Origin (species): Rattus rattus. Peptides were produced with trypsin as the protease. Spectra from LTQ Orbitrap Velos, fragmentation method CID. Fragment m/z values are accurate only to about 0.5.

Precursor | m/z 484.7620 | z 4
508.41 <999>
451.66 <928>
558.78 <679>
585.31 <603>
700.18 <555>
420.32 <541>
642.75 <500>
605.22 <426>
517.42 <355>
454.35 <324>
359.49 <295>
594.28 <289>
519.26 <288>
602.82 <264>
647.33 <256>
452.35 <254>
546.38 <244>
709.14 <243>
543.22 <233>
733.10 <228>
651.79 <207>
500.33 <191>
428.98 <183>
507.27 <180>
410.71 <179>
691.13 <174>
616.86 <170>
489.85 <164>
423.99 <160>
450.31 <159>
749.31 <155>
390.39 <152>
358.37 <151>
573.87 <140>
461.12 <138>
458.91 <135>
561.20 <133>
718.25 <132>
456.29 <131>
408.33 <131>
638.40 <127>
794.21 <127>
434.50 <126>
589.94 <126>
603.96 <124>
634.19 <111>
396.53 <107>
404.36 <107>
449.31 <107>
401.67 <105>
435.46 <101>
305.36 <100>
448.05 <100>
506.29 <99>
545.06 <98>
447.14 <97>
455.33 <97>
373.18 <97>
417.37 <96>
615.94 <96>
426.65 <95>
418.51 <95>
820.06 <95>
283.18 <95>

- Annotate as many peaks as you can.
  y_3 +LER 417.37
y_4 +E 546.38
y_7²⁺ +SRL 451.66
y_8²⁺ +L 508.41
y_9²⁺ +T 558.78
b_1 +[iTRAQ8plex]-D 420.32
b_2 +V 519.26
b_4 +DD 749.31

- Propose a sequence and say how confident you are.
  [iTRAQ8plex]-DVDDATLSRLELER [confident, 99%]

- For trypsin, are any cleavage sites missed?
  1 in total, after R9.

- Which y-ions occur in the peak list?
  y3, y4, y7, y8 and y9.

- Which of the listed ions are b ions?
  b1, b2 and b4.